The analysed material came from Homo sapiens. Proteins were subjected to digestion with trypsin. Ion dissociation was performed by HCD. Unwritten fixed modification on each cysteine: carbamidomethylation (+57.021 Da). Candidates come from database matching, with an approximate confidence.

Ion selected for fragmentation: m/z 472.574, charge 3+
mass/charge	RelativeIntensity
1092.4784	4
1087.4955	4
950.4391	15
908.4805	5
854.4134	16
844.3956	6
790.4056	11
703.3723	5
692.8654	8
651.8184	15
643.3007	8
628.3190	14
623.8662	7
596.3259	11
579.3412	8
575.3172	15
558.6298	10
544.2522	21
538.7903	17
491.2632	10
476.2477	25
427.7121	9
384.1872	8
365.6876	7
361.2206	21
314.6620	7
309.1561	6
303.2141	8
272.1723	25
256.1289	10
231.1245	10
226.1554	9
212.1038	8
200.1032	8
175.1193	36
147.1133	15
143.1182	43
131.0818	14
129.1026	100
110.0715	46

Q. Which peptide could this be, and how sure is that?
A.
* LSKHCSQVDSVR (99%)

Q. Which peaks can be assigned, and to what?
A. immonium H (110.0715), y1 (175.1193), y4 (476.2477), y9²⁺ (544.2522), y3 (361.2206), y5 (575.3172), y8 (950.4391), y11²⁺ (651.8184), y7 (790.4056), y11-NH3²⁺ (643.3007), y6 (703.3723), y9 (1087.4955)

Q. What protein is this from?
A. Src substrate cortactin (CTTN, Q14247), residues 108 to 119.

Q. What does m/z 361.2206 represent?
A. m/z 361.2206, ion y3, the last 3 residues (SVR), charge 1+.